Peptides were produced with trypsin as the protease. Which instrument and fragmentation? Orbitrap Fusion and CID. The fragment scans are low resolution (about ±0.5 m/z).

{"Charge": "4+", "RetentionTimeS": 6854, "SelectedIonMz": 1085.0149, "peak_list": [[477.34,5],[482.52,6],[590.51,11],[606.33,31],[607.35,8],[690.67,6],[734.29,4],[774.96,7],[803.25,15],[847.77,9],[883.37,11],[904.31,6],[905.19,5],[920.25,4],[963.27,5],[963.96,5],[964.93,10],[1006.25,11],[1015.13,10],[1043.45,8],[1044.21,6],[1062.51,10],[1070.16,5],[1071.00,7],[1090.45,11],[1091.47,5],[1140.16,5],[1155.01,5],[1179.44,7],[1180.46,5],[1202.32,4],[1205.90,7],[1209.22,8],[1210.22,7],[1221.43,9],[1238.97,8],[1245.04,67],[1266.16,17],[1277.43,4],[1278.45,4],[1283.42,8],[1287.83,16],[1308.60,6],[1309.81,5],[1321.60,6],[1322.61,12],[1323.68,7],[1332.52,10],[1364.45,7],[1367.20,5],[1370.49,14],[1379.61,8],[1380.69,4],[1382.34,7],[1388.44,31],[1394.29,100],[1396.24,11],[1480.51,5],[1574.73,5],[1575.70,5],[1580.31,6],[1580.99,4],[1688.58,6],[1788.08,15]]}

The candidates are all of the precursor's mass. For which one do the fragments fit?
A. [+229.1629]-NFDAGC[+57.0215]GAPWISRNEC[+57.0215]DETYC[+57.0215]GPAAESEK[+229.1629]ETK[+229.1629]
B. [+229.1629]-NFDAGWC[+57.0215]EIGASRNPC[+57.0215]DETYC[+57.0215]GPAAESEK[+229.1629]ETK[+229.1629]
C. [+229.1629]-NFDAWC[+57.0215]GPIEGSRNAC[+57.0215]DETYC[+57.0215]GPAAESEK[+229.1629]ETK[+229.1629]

Candidate B.

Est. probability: 0.99
Labelled peaks:
477.34: y2
482.52: y4++
590.51: y6++
606.33: y3 or b3
734.29: b5
803.25: y11++
847.77: b13++
883.37: y12++
904.31: b14++
964.93: y13++
1015.13: y14++
1043.45: y24+++
1062.51: b7-H2O
1090.45: b17++
1155.01: b18++
1245.04: y29+++ or b29+++
1287.83: b30+++
1308.60: y7
1322.61: b9 or y19++
1367.20: b21++
1379.61: b10
1380.69: b10 13C